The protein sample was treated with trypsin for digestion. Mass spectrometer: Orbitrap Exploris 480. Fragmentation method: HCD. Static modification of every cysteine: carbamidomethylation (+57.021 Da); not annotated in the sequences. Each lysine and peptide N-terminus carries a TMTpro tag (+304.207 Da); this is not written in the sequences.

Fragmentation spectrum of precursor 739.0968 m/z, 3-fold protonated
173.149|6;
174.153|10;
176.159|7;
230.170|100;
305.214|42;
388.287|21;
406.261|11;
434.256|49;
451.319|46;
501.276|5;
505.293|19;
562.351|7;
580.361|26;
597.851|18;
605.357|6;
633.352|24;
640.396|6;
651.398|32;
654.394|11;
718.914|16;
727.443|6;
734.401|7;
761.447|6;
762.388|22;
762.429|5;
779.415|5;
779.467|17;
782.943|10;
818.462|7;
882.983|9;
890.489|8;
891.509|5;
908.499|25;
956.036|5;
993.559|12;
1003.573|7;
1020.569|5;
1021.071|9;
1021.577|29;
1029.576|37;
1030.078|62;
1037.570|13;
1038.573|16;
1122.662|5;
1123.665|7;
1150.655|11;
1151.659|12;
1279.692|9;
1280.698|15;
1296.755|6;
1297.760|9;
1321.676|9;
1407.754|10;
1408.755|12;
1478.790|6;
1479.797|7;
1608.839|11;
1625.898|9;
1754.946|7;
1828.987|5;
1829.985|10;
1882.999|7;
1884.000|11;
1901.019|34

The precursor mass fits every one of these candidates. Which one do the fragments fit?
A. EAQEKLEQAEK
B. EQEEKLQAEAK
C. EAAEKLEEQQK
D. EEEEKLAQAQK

Answer: A
The b and y ion matches total 17 for A, 6 for B, 5 for C and 4 for D.

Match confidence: firm
Peaks accounted for:
451.319: y1
580.361: y2
651.398: y3
908.499: y5
1021.577: y6
727.443: y7^2+
891.509: y10^2+
434.256: b1
505.293: b2
633.352: b3
762.388: b4
597.851: b5^2+
654.394: b6^2+
718.914: b7^2+
782.943: b8^2+
818.462: b9^2+
882.983: b10^2+
562.351: y2-18
761.447: y4-18
762.429: y4-17
890.489: y5-18
1003.573: y6-18
406.261: a1
605.357: a3
734.401: a4
305.214: tag ion